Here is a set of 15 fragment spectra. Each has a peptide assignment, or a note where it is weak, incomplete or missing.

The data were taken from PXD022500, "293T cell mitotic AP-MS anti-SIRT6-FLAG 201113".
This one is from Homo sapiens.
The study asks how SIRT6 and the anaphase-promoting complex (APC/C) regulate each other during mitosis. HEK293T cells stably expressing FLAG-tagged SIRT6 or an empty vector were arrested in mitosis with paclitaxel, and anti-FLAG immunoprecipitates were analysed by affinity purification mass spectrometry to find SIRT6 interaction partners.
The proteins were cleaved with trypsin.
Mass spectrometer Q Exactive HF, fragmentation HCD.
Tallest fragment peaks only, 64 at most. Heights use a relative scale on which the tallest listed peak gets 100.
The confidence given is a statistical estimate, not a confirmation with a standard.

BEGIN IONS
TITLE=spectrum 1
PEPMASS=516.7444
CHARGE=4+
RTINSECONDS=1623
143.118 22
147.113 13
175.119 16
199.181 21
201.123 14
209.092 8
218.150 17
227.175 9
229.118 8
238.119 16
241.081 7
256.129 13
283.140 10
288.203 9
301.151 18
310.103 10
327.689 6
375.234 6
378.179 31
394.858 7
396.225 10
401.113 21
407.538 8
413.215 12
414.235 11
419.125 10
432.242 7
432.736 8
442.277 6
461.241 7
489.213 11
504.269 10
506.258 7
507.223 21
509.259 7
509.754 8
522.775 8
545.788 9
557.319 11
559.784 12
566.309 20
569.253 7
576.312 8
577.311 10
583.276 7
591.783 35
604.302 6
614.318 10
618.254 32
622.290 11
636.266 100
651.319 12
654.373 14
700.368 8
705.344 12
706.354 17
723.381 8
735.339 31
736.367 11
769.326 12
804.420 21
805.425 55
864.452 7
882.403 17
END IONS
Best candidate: (+57.02)-DKLAELHGNM(+15.99)FVEEC(+57.02)AK
Chance of being right: 45%
Next best: DK(+57.02)LAELHGNM(+15.99)FVEEC(+57.02)AK (prob. 20%); D(+57.02)KLAELHGNM(+15.99)FVEEC(+57.02)AK (prob. 10%)
Neutral mass: 2062.948 Da
Labelled peaks for the first candidate: 636.266 is y5; 591.783 is b10 2+; 618.254 is y5-H2O; 378.179 is y3; 735.339 is y6; 401.113 is internal-EEC(+57.02)-H2O; 507.223 is y4; 301.151 is b2; 218.150 is y2; 882.403 is y7; 201.123 is y2-NH3; 147.113 is y1; 414.235 is b3; 489.213 is y4-H2O; 283.140 is b2-H2O; 614.318 is b5; 419.125 is internal-EEC(+57.02); 396.225 is b3-H2O; 432.736 is b7 2+; 509.754 is b9-NH3 2+; 229.118 is internal-VE; 394.858 is b10 3+; 461.241 is b8 2+; 864.452 is b7; 509.259 is b9-H2O 2+; 583.276 is b10-NH3 2+

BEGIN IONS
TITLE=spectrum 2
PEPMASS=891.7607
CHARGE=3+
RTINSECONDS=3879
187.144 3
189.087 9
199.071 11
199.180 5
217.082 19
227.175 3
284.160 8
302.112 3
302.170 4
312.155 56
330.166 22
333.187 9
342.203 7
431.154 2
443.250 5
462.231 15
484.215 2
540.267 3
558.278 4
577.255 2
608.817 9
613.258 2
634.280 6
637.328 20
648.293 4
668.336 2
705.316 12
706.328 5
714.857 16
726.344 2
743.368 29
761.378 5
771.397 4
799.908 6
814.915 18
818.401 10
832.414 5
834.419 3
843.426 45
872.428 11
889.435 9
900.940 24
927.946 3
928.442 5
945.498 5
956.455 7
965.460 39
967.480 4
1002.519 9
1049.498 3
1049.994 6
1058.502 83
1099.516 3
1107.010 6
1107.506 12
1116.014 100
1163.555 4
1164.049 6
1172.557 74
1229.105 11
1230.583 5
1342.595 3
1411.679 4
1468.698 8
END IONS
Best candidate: DTILDWEDSLPDRDLALAD(+57.02)EASR
Chance of being right: 70%
Next best: none found
Neutral mass: 2672.260 Da
Labelled peaks: 1116.014 is y19 2+; 1058.502 is y18 2+; 1172.557 is y20 2+; 312.155 is b3-H2O; 843.426 is y15 2+; 965.460 is y17 2+; 743.368 is y13 2+; 900.940 is y16 2+; 330.166 is b3; 637.328 is y11 2+; 217.082 is b2; 462.231 is y4; 705.316 is y6; 1107.506 is y19-NH3 2+; 1229.105 is y21 2+; 199.071 is b2-H2O; 818.401 is y7; 889.435 is y8; 1002.519 is y9; 189.087 is a2; 333.187 is y3; 1468.698 is y13-NH3; 342.203 is internal-ILD; 956.455 is y17-H2O 2+; 1164.049 is y20-NH3 2+; 1107.010 is y19-H2O 2+; 634.280 is y5; 1049.994 is y18-NH3 2+; 799.908 is y14 2+; 928.442 is b16 2+; 443.250 is b4; 199.180 is internal-IL-CO; 558.278 is b5; 302.170 is a3; 1163.555 is y20-H2O 2+; 302.112 is internal-DW; 1049.498 is y18-H2O 2+; 834.419 is y15-H2O 2+; 227.175 is internal-IL; 540.267 is b5-H2O; 431.154 is internal-DWE; 484.215 is internal-PDRD; 668.336 is internal-PDRDLA; 726.344 is b6-H2O

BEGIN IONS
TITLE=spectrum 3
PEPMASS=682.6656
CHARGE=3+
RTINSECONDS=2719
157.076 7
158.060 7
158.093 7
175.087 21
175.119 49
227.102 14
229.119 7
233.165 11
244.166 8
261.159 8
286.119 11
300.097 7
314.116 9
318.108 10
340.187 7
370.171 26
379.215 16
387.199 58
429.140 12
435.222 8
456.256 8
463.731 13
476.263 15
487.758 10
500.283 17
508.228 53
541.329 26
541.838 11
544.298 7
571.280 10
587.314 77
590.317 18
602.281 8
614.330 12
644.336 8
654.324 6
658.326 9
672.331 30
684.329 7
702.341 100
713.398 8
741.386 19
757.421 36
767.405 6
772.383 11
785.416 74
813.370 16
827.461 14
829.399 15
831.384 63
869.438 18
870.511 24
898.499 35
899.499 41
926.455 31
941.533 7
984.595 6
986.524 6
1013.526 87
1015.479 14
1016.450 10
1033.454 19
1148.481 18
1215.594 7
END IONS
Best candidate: GELRDTILDW(+15.99)EDSLPDR
Chance of being right: 90%
Next best: none found
Precursor error: +2.3 ppm | Share of listed intensity explained: 66% | Taxon: Homo sapiens | Neutral mass: 2044.975 Da
Labelled peaks: 702.341 is y6; 1013.526 is b9; 587.314 is y5; 785.416 is b7; 831.384 is y7; 387.199 is y3; 508.228 is y8-H2O 2+; 175.119 is y1; 899.499 is b8 13C; 757.421 is a7; 898.499 is b8; 672.331 is b6; 370.171 is y3-NH3; 1033.454 is y8; 1148.481 is y9; 500.283 is y4; 813.370 is y7-H2O; 571.280 is b5; 318.108 is internal-DW(+15.99); 644.336 is a6; 456.256 is b4; 1215.594 is b10; 158.093 is y1-NH3; 684.329 is y6-H2O; 229.119 is internal-LD; 767.405 is b7-H2O; 654.324 is b6-H2O

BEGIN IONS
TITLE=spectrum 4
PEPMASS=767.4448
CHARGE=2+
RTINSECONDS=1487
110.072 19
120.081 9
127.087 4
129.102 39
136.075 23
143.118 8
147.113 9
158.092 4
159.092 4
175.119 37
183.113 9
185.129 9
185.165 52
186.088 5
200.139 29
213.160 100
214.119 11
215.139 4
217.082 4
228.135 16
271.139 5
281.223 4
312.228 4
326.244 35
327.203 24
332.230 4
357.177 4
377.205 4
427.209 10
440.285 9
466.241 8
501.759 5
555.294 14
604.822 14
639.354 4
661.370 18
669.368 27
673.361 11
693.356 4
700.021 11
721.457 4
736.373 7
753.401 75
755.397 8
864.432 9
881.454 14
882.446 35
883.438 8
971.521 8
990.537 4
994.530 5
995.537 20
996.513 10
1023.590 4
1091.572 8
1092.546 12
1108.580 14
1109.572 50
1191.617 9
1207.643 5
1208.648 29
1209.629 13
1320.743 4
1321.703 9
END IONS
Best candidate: LVIVNLQ(+0.98)PTKHDR
Chance of being right: 95%
Next best: none found
Precursor error: +4.9 ppm | Share of listed intensity explained: 67% | Taxon: Homo sapiens | Neutral mass: 1532.875 Da
Labelled peaks: 213.160 is b2; 753.401 is y6; 185.165 is a2; 1109.572 is y9; 175.119 is y1; 882.446 is y7; 326.244 is b3; 1208.648 is y10; 200.139 is internal-NL-CO; 327.203 is internal-IVN; 995.537 is y8; 110.072 is imm. H; 661.370 is y11 2+; 228.135 is internal-NL; 604.822 is y10 2+; 555.294 is y4; 1092.546 is y9-NH3; 214.119 is internal-VN; 427.209 is y3; 1191.617 is y10-NH3; 440.285 is internal-IVNL; 864.432 is y7-H2O; 1091.572 is y9-H2O; 736.373 is y6-NH3; 158.092 is y1-NH3; 357.177 is internal-NLQ(+0.98); 377.205 is y6 2+; 312.228 is internal-VIV

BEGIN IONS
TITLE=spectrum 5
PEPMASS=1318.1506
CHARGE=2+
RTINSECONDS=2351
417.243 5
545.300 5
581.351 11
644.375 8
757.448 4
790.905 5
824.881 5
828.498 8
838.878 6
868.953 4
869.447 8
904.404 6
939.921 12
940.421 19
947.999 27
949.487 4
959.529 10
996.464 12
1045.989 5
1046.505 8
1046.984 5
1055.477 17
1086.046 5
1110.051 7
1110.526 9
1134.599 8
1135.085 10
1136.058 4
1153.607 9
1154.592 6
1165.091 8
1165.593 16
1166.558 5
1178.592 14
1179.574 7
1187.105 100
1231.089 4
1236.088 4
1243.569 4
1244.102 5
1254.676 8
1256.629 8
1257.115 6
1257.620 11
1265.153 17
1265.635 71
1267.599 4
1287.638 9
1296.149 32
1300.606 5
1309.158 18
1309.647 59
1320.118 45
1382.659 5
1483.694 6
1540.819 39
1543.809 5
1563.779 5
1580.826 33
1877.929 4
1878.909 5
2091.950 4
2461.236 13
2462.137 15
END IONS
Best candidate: FDTTFESARPTQTH(+57.02)MALVQLER
Chance of being right: 75%
Next best: none found
Neutral mass: 2634.287 Da
Labelled peaks: 1187.105 is y20 2+; 1309.647 is precursor-NH3 2+; 1580.826 is y13; 947.999 is y16 2+; 940.421 is b16 2+ 13C; 1309.158 is precursor-H2O 2+; 1055.477 is b9; 1178.592 is y20-NH3 2+; 939.921 is b16 2+; 996.464 is b17 2+; 959.529 is y8; 1153.607 is y9; 1254.676 is y10; 869.447 is y14 2+ 13C; 644.375 is y5; 828.498 is y7; 1110.051 is b19 2+; 838.878 is b14 2+; 904.404 is b15 2+; 545.300 is y4; 1563.779 is y13-NH3; 1166.558 is b20 2+; 1086.046 is y18 2+; 1045.989 is b18 2+; 417.243 is y3; 790.905 is y13 2+; 757.448 is y6; 868.953 is y14 2+; 1236.088 is y21-NH3 2+; 1231.089 is b21 2+; 1877.929 is y16-NH3

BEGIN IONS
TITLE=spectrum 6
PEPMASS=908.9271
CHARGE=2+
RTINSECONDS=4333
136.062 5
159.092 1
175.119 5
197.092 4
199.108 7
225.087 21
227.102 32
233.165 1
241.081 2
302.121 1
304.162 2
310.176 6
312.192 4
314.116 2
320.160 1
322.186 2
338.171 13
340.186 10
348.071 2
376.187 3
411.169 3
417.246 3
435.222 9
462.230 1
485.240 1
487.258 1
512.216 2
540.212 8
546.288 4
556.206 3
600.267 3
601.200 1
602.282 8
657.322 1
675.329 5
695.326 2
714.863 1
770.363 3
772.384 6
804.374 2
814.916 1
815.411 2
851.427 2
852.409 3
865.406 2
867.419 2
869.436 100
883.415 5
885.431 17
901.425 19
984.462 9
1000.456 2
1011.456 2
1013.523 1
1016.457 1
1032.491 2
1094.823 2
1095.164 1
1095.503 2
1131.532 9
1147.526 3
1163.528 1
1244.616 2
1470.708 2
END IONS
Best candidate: no confident match
Neutral mass: 1815.840 Da

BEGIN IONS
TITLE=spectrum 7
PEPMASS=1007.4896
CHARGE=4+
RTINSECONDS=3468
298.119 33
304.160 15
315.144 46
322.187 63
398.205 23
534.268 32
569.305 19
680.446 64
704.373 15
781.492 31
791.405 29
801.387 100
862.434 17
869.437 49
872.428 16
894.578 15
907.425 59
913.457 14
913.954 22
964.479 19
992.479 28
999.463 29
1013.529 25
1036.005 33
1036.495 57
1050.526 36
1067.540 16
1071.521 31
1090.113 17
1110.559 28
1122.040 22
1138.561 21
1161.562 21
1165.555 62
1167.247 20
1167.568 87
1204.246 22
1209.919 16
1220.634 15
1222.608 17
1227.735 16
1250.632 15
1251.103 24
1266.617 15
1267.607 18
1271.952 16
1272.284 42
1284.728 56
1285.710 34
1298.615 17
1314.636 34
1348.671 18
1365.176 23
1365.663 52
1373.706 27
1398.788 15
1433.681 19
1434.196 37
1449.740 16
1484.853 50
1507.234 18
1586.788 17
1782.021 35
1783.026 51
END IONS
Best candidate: (+27.99)-LVWQSSSVVFHTGAGISTASGIPDFRGPHGVWTMEER
Chance of being right: 15%
Next best: LVWQSS(+27.99)SVVFHTGAGISTASGIPDFRGPHGVWTMEER (prob. 5%); LVWQS(+27.99)SSVVFHTGAGISTASGIPDFRGPHGVWTMEER (prob. 5%); LVWQSSS(+27.99)VVFHTGAGISTASGIPDFRGPHGVWTMEER (prob. 5%)
Neutral mass: 4025.929 Da
Labelled peaks for the first candidate: 801.387 is y13 2+; 1165.555 is y21 2+; 907.425 is y15 2+; 1314.636 is y25 2+; 1036.005 is y18 2+; 1071.521 is y19 2+; 992.479 is y17 2+; 1365.176 is b26 2+; 1122.040 is y20 2+; 1433.681 is y27 2+; 1507.234 is y28 2+; 1298.615 is y11; 304.160 is y2

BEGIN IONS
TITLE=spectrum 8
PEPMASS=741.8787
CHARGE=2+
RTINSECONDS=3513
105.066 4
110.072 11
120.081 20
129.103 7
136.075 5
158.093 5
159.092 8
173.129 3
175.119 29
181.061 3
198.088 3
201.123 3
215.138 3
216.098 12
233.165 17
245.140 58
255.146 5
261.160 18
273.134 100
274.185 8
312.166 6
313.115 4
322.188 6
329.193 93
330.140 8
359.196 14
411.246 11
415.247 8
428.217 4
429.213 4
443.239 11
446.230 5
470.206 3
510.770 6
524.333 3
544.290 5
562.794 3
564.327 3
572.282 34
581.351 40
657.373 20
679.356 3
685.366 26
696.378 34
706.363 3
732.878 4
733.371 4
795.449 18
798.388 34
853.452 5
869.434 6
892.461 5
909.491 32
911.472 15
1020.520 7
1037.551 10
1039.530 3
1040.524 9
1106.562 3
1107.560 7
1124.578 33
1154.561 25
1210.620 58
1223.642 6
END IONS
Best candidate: not identified
Neutral mass: 1481.743 Da

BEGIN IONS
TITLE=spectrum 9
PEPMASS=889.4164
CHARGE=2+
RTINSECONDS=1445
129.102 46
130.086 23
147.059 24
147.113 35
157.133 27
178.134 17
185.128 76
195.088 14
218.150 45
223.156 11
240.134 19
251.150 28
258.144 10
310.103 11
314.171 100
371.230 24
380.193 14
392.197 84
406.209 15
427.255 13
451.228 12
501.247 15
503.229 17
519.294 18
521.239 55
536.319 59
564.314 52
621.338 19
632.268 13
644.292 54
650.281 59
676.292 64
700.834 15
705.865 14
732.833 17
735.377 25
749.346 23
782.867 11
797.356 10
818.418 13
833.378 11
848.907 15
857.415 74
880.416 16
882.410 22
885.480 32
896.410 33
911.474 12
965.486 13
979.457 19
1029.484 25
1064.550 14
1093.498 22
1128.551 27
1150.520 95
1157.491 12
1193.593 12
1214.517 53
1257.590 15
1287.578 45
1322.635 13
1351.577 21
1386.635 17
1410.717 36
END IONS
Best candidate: LAELHGNM(+15.99)FVEEC(+71.04)AK
Chance of being right: 90%
Next best: none found
Precursor error: +0.4 ppm | Share of listed intensity explained: 85% | Taxon: Homo sapiens | Neutral mass: 1776.818 Da
Labelled peaks: 314.171 is b3; 1150.520 is y10-CH4SO; 392.197 is y3; 185.128 is b2; 857.415 is precursor-CH4SO 2+; 676.292 is y11 2+; 650.281 is y5; 536.319 is a5; 521.239 is y4; 644.292 is y11-CH4SO 2+; 1214.517 is y10; 564.314 is b5; 129.102 is y1-H2O; 218.150 is y2; 1287.578 is y11-CH4SO; 147.113 is y1; 896.410 is y7; 251.150 is internal-LH; 157.133 is a2; 1128.551 is b10; 735.377 is b7; 1029.484 is b9; 130.086 is y1-NH3; 749.346 is y6; 1093.498 is y9-CH4SO; 882.410 is b8; 1351.577 is y11; 621.338 is b6; 979.457 is y8-CH4SO; 1386.635 is b12; 503.229 is y4-H2O; 732.833 is y12 2+; 880.416 is precursor-H2O 2+; 700.834 is y12-CH4SO 2+; 1257.590 is b11; 195.088 is internal-HG; 1064.550 is b10-CH4SO; 380.193 is internal-ELH; 965.486 is b9-CH4SO; 818.418 is b8-CH4SO; 632.268 is y5-H2O; 1322.635 is b12-CH4SO; 427.255 is b4; 451.228 is internal-AELH; 1193.593 is b11-CH4SO; 1157.491 is y9; 223.156 is internal-LH-CO; 797.356 is y13 2+

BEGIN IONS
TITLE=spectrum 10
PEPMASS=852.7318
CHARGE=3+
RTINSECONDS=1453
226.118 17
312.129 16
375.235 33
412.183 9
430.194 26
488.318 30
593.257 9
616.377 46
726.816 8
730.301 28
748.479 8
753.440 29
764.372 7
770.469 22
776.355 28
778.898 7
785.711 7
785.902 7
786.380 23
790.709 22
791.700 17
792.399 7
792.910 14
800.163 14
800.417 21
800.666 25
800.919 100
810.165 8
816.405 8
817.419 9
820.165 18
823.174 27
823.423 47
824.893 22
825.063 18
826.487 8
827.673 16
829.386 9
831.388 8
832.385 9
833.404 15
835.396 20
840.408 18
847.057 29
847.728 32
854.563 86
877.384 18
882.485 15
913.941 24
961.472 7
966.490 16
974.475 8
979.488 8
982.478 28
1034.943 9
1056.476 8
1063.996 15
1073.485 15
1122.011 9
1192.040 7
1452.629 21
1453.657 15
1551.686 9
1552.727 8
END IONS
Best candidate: ADKDYHFKVDNDEN(-17.03)EHQLSLR
Chance of being right: 60%
Next best: ADKDYHFKVDN(-17.03)DENEHQLSLR (prob. 15%)
Neutral mass: 2555.174 Da
Labelled peaks for the first candidate: 616.377 is y5; 375.235 is y3; 488.318 is y4; 753.440 is y6; 847.057 is precursor-NH3 3+; 982.478 is y16 2+; 730.301 is b6; 776.355 is y13 2+; 430.194 is b4; 913.941 is y15 2+; 790.709 is y19 3+; 1452.629 is y12; 877.384 is b7; 840.408 is y14 2+; 882.485 is y7; 1063.996 is y17 2+; 1034.943 is b17 2+; 1551.686 is y13; 593.257 is b5; 412.183 is b4-H2O; 979.488 is y8; 726.816 is y12 2+; 831.388 is y14-H2O 2+; 961.472 is y8-H2O

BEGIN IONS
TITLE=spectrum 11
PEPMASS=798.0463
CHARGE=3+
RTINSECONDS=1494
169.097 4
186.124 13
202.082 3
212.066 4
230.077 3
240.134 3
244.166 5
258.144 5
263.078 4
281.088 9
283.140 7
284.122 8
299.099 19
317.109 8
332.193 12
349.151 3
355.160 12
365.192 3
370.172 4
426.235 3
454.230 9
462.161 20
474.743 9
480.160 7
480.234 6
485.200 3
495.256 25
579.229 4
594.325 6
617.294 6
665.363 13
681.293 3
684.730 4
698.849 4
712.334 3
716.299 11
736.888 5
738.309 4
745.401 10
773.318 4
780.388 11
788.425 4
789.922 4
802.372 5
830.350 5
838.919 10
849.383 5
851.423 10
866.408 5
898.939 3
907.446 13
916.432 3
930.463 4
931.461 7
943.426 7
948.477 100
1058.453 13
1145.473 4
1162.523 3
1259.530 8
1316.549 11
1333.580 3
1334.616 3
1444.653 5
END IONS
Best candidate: (+27.99)-NSSYVHGGLDSNGKPADAVYGQK
Chance of being right: 75%
Next best: NS(+27.99)SYVHGGLDSNGKPADAVYGQK (prob. 10%)
Taxon: Homo sapiens | Neutral mass: 2391.117 Da
Labelled peaks for the first candidate: 948.477 is y9; 495.256 is y4; 462.161 is b4-H2O; 299.099 is b3-H2O; 907.446 is y18 2+; 1058.453 is b10; 665.363 is y6; 186.124 is internal-GK; 332.193 is y3; 355.160 is internal-PADA; 780.388 is y7; 716.299 is b6; 1316.549 is b13; 838.919 is y17 2+; 851.423 is y8; 474.743 is y9 2+; 454.230 is internal-PADAV; 317.109 is b3; 284.122 is internal-PAD; 1259.530 is b12; 943.426 is b9; 594.325 is y5; 617.294 is internal-PADAVY; 830.350 is b8; 1444.653 is b14; 258.144 is y2-NH3; 773.318 is b7; 169.097 is internal-PA; 930.463 is y9-H2O; 212.066 is b2-H2O; 898.939 is y18-NH3 2+; 365.192 is internal-HGGL; 202.082 is a2; 230.077 is b2; 349.151 is internal-YGQ

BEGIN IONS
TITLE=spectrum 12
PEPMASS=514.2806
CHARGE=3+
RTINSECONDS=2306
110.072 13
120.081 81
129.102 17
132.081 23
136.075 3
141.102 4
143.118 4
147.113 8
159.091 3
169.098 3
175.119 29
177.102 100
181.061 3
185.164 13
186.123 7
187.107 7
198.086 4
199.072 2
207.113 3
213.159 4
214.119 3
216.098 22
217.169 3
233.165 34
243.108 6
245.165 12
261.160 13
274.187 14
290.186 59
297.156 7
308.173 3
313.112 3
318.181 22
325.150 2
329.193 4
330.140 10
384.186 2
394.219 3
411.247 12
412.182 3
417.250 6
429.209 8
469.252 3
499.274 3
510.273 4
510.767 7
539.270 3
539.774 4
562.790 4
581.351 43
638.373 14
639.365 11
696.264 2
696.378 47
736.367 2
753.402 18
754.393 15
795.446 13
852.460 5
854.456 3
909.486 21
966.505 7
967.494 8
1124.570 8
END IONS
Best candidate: unknown
Neutral mass: 1539.820 Da

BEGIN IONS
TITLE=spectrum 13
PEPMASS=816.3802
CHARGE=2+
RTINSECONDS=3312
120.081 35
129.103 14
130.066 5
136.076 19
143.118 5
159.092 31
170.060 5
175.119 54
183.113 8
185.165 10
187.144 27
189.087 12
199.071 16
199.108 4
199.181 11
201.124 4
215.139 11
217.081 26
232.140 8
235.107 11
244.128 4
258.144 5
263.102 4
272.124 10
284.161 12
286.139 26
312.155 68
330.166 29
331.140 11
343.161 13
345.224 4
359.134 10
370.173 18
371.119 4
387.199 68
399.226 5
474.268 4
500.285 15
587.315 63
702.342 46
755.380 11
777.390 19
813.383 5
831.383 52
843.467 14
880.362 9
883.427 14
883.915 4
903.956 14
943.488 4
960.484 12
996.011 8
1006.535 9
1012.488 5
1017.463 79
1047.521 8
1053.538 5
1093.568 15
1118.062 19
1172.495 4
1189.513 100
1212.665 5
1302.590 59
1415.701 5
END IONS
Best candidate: DTILD(+57.02)WEDSLPDR
Chance of being right: 90%
Next best: none found
Precursor error: -1.0 ppm | Share of listed intensity explained: 71% | Taxon: Homo sapiens | Neutral mass: 1630.746 Da
Labelled peaks: 1189.513 is y9; 1017.463 is y8; 312.155 is b3-H2O; 387.199 is y3; 587.315 is y5; 1302.590 is y10; 175.119 is y1; 831.383 is y7; 702.342 is y6; 159.092 is imm. W; 330.166 is b3; 187.144 is internal-TI-CO; 286.139 is internal-LD(+57.02); 217.081 is b2; 370.173 is y3-NH3; 199.071 is b2-H2O; 500.285 is y4; 343.161 is y6-NH3 2+; 189.087 is a2; 215.139 is internal-TI; 331.140 is internal-D(+57.02)W-CO; 359.134 is internal-D(+57.02)W; 183.113 is internal-SL-H2O; 258.144 is internal-LD(+57.02)-CO; 399.226 is internal-ILD(+57.02); 1172.495 is y9-NH3; 201.124 is internal-SL

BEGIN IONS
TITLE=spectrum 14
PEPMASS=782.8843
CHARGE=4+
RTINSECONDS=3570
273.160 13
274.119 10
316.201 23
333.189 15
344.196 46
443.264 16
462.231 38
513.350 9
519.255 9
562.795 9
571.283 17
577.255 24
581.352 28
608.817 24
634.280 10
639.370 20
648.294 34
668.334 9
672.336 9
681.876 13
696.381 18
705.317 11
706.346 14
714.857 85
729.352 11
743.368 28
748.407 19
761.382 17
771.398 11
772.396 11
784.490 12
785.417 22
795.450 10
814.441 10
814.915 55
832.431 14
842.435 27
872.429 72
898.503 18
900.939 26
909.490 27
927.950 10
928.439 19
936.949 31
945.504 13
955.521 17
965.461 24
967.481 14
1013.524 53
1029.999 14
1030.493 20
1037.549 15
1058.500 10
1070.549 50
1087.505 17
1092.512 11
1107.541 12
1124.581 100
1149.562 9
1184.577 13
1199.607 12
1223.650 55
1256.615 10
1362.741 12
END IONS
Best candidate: unassigned
Neutral mass: 3127.508 Da

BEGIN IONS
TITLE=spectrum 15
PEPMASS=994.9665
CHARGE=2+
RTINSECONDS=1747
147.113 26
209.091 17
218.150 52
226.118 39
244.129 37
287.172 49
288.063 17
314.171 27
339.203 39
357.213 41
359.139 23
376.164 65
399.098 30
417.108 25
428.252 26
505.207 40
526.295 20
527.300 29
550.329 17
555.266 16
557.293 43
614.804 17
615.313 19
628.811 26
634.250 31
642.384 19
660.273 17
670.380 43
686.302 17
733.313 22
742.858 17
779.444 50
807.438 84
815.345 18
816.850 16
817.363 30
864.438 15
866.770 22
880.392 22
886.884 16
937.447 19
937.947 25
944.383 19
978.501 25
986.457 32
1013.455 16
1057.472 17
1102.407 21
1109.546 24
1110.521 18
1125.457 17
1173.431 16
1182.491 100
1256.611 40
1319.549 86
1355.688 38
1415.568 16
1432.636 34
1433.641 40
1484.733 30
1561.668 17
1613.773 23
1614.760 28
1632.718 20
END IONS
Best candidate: DKLAELHGNM(+15.99)FVE(-18.01)EC(+57.02)AK
Chance of being right: 45%
Next best: DKLAELHGNM(+15.99)FVEE(-18.01)C(+57.02)AK (prob. 45%)
Taxon: Homo sapiens | Neutral mass: 1987.918 Da
Labelled peaks for the first candidate: 1182.491 is y10; 1319.549 is y11; 807.438 is b7; 218.150 is y2; 779.444 is a7; 557.293 is b5; 670.380 is b6; 357.213 is b3; 1433.641 is y12 13C; 226.118 is b2-H2O; 339.203 is b3-H2O; 244.129 is b2; 1432.636 is y12; 986.457 is precursor-NH3 2+; 314.171 is internal-LAE; 147.113 is y1; 428.252 is b4; 937.947 is y16 2+ 13C; 978.501 is b9; 1632.718 is y14; 937.447 is y16 2+; 642.384 is a6; 1561.668 is y13; 1125.457 is y9; 660.273 is y11 2+